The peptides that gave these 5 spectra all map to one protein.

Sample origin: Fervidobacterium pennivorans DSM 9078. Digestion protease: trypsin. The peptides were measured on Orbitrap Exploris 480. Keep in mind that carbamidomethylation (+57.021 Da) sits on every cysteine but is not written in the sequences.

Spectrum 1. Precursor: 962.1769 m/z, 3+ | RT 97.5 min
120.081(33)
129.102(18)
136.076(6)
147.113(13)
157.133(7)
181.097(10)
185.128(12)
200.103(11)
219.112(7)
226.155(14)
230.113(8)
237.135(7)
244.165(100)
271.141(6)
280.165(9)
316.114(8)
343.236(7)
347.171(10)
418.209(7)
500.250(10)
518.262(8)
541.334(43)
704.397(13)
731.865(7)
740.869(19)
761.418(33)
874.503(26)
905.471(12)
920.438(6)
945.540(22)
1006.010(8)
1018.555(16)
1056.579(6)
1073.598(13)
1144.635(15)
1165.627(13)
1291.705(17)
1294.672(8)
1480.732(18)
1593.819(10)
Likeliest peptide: IATQFSKELFEEGIFAQAIGYPTVPK
Match probability: 0.99
Interpreted peaks: [(244.165, "y2"), (541.334, "y5"), (761.418, "y7"), (120.081, "immonium F"), (874.503, "y8"), (945.540, "y9"), (740.869, "b13²⁺"), (1480.732, "b13"), (129.102, "y1-H2O"), (1291.705, "y12"), (1018.555, "b9"), (1144.635, "y11"), (226.155, "y2-H2O"), (147.113, "y1"), (704.397, "y6"), (1165.627, "b10"), (1073.598, "y10"), (185.128, "b2"), (905.471, "b8"), (200.103, "internal AQ"), (1593.819, "b14"), (347.171, "internal FAQ"), (1294.672, "b11"), (1006.010, "b18²⁺"), (230.113, "internal TQ"), (316.114, "internal EEG"), (219.112, "internal FA"), (731.865, "b13-H2O²⁺"), (343.236, "y3"), (418.209, "internal FAQA"), (157.133, "a2"), (1056.579, "y10-NH3"), (136.076, "immonium Y"), (271.141, "internal AQA")]

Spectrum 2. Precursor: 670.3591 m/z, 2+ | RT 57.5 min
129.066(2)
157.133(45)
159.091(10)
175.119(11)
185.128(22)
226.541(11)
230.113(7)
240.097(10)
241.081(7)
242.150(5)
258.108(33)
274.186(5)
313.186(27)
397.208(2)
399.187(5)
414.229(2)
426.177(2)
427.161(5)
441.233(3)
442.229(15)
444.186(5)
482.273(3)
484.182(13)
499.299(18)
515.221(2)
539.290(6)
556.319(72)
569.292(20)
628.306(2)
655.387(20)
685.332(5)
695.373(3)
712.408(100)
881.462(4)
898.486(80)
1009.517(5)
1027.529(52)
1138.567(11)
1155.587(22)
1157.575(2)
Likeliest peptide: AIQEWGVGPGAVR
Match probability: 0.99
Interpreted peaks: [(712.408, "y8"), (898.486, "y9"), (556.319, "y6"), (1027.529, "y10"), (157.133, "a2"), (258.108, "internal QE"), (313.186, "b3"), (185.128, "b2"), (1155.587, "y11"), (569.292, "y11-H2O²⁺"), (655.387, "y7"), (499.299, "y5"), (442.229, "b4"), (1138.567, "y11-NH3"), (175.119, "y1"), (240.097, "internal QE-H2O"), (159.091, "immonium W"), (230.113, "internal QE-CO"), (539.290, "y6-NH3"), (274.186, "y2"), (242.150, "internal IQ"), (444.186, "internal QEW"), (685.332, "b6"), (1009.517, "y10-H2O"), (881.462, "y9-NH3"), (441.233, "y9-NH3²⁺"), (482.273, "y5-NH3"), (129.066, "internal GA"), (426.177, "internal QEW-H2O"), (628.306, "b5")]

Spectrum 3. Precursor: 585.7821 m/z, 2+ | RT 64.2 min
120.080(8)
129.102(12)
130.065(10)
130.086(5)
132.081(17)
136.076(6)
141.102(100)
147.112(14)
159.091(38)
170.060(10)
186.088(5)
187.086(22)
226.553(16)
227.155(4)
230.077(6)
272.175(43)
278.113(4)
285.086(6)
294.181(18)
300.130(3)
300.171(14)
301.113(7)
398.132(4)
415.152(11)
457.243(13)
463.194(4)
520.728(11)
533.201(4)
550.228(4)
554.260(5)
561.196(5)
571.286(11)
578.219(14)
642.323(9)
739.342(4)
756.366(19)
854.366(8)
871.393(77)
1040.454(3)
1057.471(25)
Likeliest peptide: LWDNANYFK
Match probability: 0.99
Interpreted peaks: [(871.393, "y7"), (272.175, "a2"), (159.091, "immonium W"), (1057.471, "y8"), (756.366, "y6"), (294.181, "y2"), (147.112, "y1"), (300.171, "b2"), (457.243, "y3"), (129.102, "y1-H2O"), (571.286, "y4"), (520.728, "y8-NH3²⁺"), (642.323, "y5"), (120.080, "immonium F"), (854.366, "y7-NH3"), (301.113, "internal DNA"), (136.076, "immonium Y"), (230.077, "internal DN"), (186.088, "internal NA"), (554.260, "y4-NH3"), (130.086, "y1-NH3"), (463.194, "internal NANY"), (739.342, "y6-NH3"), (278.113, "internal NY"), (300.130, "internal NAN"), (1040.454, "y8-NH3")]

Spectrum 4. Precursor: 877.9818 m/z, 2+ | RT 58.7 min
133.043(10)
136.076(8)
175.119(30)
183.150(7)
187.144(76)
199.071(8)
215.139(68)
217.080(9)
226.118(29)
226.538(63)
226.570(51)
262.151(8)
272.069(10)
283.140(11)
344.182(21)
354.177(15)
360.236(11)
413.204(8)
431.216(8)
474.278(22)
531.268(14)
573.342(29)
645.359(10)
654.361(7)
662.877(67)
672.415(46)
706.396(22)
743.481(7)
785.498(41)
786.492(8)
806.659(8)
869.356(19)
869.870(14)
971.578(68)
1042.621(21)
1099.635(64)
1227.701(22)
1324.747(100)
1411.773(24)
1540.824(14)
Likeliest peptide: TLESPQGAWIVVNGKR
Match probability: 0.99
Interpreted peaks: [(1324.747, "y12"), (187.144, "a2"), (971.578, "y8"), (215.139, "b2"), (662.877, "y12²⁺"), (1099.635, "y10"), (672.415, "y6"), (785.498, "y7"), (175.119, "y1"), (226.118, "internal PQ"), (573.342, "y5"), (1411.773, "y13"), (1227.701, "y11"), (474.278, "y4"), (706.396, "y13²⁺"), (344.182, "b3"), (1042.621, "y9"), (354.177, "internal PQGA"), (1540.824, "y14"), (360.236, "y3"), (283.140, "internal PQG"), (217.080, "internal ES"), (199.071, "internal ES-H2O"), (413.204, "b4-H2O"), (431.216, "b4"), (654.361, "y12-NH3²⁺")]

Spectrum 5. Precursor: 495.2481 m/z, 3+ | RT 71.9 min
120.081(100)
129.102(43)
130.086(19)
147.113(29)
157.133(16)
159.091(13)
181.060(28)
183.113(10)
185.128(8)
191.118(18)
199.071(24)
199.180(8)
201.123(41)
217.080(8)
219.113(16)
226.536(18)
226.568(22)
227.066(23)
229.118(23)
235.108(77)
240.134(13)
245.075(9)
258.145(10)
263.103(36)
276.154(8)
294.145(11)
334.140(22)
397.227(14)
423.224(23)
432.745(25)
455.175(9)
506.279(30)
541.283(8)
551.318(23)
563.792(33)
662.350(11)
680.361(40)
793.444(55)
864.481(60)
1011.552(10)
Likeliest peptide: EDLDFALEKFEK
Match probability: 0.99
Interpreted peaks: [(120.081, "immonium F"), (235.108, "internal DF-CO"), (864.481, "y7"), (793.444, "y6"), (129.102, "y1-H2O"), (201.123, "internal DL-CO"), (680.361, "y5"), (263.103, "internal DF"), (563.792, "y9²⁺"), (506.279, "y8²⁺"), (147.113, "y1"), (432.745, "y7²⁺"), (229.118, "internal DL"), (227.066, "b2-H2O"), (551.318, "y4"), (423.224, "y3"), (334.140, "internal DFA"), (130.086, "y1-NH3"), (191.118, "internal FA-CO"), (157.133, "internal AL-CO"), (219.113, "internal FA"), (397.227, "y6²⁺"), (662.350, "y5-H2O"), (1011.552, "y8"), (258.145, "y2-H2O"), (245.075, "b2"), (455.175, "b4-H2O"), (185.128, "internal AL"), (276.154, "y2"), (217.080, "a2")]

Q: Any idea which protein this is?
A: 8-amino-7-ketopelargonate synthase (Ferpe_1636, H9UDV1).

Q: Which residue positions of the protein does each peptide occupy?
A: TLESPQGAWIVVNGKR (25-40), AIQEWGVGPGAVR (65-77), LWDNANYFK (300-308), IATQFSKELFEEGIFAQAIGYPTVPK (335-360), EDLDFALEKFEK (376-387).

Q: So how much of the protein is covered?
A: 76 of 395 residues (19%).